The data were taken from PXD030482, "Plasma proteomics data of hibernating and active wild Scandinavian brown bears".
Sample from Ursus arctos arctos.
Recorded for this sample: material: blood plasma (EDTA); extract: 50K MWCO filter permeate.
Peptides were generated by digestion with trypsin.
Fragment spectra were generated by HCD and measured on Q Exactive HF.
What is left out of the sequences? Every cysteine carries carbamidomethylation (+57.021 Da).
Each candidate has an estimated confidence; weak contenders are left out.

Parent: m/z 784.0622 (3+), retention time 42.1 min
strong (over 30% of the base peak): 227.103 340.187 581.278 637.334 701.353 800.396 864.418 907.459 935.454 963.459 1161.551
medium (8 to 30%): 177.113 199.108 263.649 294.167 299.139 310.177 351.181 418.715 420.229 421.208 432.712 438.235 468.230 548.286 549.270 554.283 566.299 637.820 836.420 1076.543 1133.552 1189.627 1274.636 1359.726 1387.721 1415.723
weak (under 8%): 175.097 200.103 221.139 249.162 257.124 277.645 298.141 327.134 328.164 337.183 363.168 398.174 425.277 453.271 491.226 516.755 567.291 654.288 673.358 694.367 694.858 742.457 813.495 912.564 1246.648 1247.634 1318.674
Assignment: RHPYFYAPELLYYAQQYK
Conf.: confident, 99%
Mods: none; Molecular formula: C115H156N26O28; Matched intensity: 88%; Cleavages seen: 14 of 17; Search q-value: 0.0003
Labelled peaks:
PE-28 internal	199.108
AQ internal	200.103
PE internal	227.103
QQ internal	257.124
b_4^2+	277.645
b_2	294.167
APE internal	298.141
YY-28 internal	299.139
y_2	310.177
YY internal	327.134
AQQ internal	328.164
PEL internal	340.187
b_5^2+	351.181
YAQ internal	363.168
YYA internal	398.174
y_3-17	421.208
b_6^2+	432.712
y_3	438.235
PELL internal	453.271
b_7^2+	468.230
YAQQ internal	491.226
b_8^2+	516.755
y_4-18	548.286
y_4-17	549.270
b_4	554.283
y_4	566.299
b_9^2+	581.278
y_5	637.334
b_10^2+	637.820
a_5	673.358
b_11^2+	694.367
b_5	701.353
y_6	800.396
a_6	836.420
b_6	864.418
a_7	907.459
b_7	935.454
y_7	963.459
y_8	1076.543
a_9	1133.552
b_9	1161.551
y_9	1189.627
b_10	1274.636
y_10	1318.674
a_11	1359.726
b_11	1387.721
y_11	1415.723